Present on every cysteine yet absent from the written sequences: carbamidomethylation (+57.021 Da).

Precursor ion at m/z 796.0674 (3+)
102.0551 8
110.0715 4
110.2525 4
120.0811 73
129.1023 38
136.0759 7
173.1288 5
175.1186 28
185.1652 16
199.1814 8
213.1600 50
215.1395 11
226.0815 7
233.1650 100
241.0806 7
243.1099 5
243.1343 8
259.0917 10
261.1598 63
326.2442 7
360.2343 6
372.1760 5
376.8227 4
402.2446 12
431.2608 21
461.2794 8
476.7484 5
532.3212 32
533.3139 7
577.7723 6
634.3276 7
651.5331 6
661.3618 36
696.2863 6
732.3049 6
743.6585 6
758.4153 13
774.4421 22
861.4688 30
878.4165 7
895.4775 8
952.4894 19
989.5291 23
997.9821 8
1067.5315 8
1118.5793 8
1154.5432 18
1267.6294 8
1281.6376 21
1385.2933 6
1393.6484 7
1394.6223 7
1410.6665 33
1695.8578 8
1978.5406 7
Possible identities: {"IFIEEESKEYEQSLEATGKR": "almost certain, 99%"}
PTMs: none | Formula: C104H164N26O38 | Mass error: +4.3 ppm | Bonds covered: 12 of 19 | Source protein: Universal stress family protein (FUT82_10575, A0A0B7GYU9) | Order not fixed by the main ion series: I1-F2, I3-K8, G18-K19
Peak identities:
- 102.0551: immonium E
- 120.0811: immonium F
- 136.0759: immonium Y
- 175.1186: y1
- 215.1395: int IE-CO
- 233.1650: a2
- 241.0806: int EE-H2O
- 243.1343: int IE
- 259.0917: int EE
- 261.1598: b2
- 360.2343: y3
- 372.1760: int IEE
- 461.2794: y4
- 532.3212: y5
- 661.3618: y6
- 774.4421: y7
- 861.4688: y8
- 989.5291: y9
- 997.9821: y17-H2O²⁺
- 1118.5793: y10
- 1281.6376: y11
- 1393.6484: y12-NH3
- 1410.6665: y12
Probable co-eluting peptide: VLIISDGHGAIDNLR (2+, m/z 796.94): b2 213.1600, b3 326.2442, y3 402.2446, y7 758.4153, y9 952.4894, y11 1154.5432, y12 1267.6294

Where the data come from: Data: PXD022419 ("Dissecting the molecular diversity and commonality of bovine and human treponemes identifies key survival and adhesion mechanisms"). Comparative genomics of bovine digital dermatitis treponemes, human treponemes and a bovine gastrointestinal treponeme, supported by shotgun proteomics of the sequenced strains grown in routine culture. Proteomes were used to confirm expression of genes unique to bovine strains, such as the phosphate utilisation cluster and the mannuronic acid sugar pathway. Sample details: material: cell pellet. The protein sample was treated with trypsin for digestion. The instrument used was Q Exactive.